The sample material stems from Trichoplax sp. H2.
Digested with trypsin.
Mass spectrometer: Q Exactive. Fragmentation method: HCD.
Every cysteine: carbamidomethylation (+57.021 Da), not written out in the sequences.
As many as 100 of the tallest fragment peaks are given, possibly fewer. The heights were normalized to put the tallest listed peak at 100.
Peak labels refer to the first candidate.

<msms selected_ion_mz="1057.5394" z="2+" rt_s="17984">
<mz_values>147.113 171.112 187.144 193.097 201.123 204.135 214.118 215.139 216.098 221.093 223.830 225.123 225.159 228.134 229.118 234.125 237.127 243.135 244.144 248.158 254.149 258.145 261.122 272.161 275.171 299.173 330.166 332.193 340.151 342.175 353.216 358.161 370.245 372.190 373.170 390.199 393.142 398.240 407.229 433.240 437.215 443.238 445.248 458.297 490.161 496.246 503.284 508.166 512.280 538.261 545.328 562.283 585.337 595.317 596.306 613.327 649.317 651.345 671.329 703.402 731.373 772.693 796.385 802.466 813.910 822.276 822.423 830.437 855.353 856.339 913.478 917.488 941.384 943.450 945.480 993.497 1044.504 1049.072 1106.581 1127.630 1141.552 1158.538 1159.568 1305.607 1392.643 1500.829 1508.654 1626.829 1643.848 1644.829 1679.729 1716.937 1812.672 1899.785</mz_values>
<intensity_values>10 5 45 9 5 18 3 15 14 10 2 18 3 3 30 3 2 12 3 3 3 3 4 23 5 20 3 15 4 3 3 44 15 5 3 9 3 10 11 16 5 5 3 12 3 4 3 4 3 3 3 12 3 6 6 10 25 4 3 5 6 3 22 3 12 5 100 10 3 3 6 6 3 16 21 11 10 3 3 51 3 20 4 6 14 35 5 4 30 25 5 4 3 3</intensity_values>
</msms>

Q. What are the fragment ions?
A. 822.42 is y14^2+; 358.16 is b3; 1643.85 is y14; 225.12 is b2-H2O; 215.14 is a2; 813.91 is y14-NH3^2+; 243.14 is b2; 993.50 is y8; 830.44 is y7; 147.11 is y1; 390.20 is y3; 595.32 is y10-H2O^2+; 731.37 is y6; 437.22 is int. PPNQ; 372.19 is y3-H2O; 340.15 is b3-H2O; 651.35 is int. PPNQTL; 1626.83 is y14-NH3; 330.17 is a3; 342.18 is int. NNL; 538.26 is int. PPNQT; 1106.58 is y9; 373.17 is y3-NH3; 258.15 is y2-H2O; 503.28 is y4

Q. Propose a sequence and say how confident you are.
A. (ac)-SIDIPPNQTLYVNNLNEK
Assignment confidence: confident, 99%
Probably co-isolated: AVAGVNTPYIPIDVSASPLTK, 2+, precursor 1057.08. Ions: 171.11 is b2; 248.16 is y2; 299.17 is b4; 398.24 is b5; 458.30 is y4; 512.28 is b6; 545.33 is y5; 613.33 is b7; 703.40 is y7; 802.47 is y8; 917.49 is y9; 1127.63 is y11; 1500.83 is y14